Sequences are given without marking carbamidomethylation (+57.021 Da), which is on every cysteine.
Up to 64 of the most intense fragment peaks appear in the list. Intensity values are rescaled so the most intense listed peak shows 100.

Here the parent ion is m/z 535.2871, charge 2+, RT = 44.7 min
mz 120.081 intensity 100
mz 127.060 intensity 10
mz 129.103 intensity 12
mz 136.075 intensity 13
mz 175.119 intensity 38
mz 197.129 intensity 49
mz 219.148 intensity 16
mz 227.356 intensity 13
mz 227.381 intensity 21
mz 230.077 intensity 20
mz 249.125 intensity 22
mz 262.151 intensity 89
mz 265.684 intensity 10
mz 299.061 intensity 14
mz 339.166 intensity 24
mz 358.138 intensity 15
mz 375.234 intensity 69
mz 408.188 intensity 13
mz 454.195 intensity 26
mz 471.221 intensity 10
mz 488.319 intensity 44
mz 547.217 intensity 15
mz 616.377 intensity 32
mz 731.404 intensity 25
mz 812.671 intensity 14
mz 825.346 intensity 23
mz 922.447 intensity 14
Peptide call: [Gln->pyro-Glu]-QLNDQLISR (99%)
Precursor error: +3.1 ppm
Share of listed intensity explained: 59%
Observed mass: 1068.560 Da
Order taken from the database: Q1-N3
Peak labels:
y1: 175.119
y2: 262.151
y3: 375.234
y4: 488.319
y5: 616.377
y6: 731.404
b3: 339.166
b4: 454.195
a2: 197.129
internal ND: 230.077
internal NDQ: 358.138
internal LNDQ: 471.221

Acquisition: The origin of the sample is Homo sapiens. Proteolytic enzyme: trypsin. The instrument was Q Exactive HF.